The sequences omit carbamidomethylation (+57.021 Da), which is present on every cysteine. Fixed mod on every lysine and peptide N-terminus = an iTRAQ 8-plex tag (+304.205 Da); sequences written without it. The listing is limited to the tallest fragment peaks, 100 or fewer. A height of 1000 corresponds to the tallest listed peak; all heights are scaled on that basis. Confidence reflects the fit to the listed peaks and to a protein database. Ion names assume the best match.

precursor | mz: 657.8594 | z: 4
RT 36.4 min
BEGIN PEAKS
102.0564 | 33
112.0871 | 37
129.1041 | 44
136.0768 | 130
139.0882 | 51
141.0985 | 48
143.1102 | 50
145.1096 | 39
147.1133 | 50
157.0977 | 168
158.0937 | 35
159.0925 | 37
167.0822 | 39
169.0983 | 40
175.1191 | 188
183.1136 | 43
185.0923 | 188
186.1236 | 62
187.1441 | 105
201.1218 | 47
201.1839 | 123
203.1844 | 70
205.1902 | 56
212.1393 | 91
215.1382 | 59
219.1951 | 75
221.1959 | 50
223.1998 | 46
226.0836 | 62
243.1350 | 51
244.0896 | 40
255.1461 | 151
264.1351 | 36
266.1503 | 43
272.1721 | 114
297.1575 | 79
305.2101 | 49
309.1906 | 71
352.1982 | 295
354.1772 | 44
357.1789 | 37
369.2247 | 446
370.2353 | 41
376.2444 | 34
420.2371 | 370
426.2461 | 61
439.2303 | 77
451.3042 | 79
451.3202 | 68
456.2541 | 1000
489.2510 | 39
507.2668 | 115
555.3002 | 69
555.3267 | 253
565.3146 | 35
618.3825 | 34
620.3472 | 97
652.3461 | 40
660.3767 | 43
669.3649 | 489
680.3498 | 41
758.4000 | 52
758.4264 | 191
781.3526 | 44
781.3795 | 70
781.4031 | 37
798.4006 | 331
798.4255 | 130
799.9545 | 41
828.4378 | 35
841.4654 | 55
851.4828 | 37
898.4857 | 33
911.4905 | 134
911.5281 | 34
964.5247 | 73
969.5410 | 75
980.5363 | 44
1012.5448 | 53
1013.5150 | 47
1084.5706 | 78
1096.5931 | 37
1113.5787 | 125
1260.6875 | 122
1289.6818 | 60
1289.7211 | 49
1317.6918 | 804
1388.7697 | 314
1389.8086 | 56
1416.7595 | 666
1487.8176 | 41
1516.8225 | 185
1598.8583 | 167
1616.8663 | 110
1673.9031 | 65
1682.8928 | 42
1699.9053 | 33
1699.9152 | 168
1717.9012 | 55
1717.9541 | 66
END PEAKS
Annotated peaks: y1 (175.1191), y2 (272.1721), y3 (369.2247), y4 (456.2541), y5 (555.3267), y6 (669.3649), y7 (798.4006), y8 (911.4905), y9 (1012.5448), y10 (1113.5787), b1 (420.2371), b2 (507.2668), b3 (620.3472), b6 (964.5247), b9 (1260.6875), b10 (1317.6918), b11 (1416.7595), b12²⁺ (758.4264), b13 (1616.8663), b14 (1717.9541), b16²⁺ (980.5363), y1-NH3 (158.0937), y2-NH3 (255.1461), y3-NH3 (352.1982), y4-NH3 (439.2303), y6-NH3 (652.3461), y7-NH3 (781.3795), y21-NH3²⁺ (1096.5931), b13-H2O (1598.8583), b13-H2O²⁺ (799.9545), b14-H2O (1699.9152), a11 (1388.7697), int. GV (157.0977), int. SP-H2O (167.0822), int. PA (169.0983), int. SL-H2O (183.1136), int. SP (185.0923), int. LT-CO (187.1441), int. SL (201.1218), int. LT (215.1382), int. LE (243.1350), int. EN (244.0896), int. PAQG (354.1772), R-NH3 immonium (112.0871), cleaved tag (305.2101)
Best hit: DSLTSRPAQGVVTTLENVSPPR (0.99)
Mods: only the fixed ones
Molecular formula: C105[13C]7H190N33[15N]O38
Theoretical neutral mass: 2627.4185 Da
Precursor error: -3.8 ppm
Explained intensity: 72%
Cleavages seen: 17 of 21
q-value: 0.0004
From protein: Fibronectin (FN1, A0ABI7ZUC0)
Residues whose order the peaks leave open: T4-R6, P7-Q9

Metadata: The origin of the sample is Felis catus. Proteins were subjected to digestion with trypsin. MS instrument: TripleTOF 5600.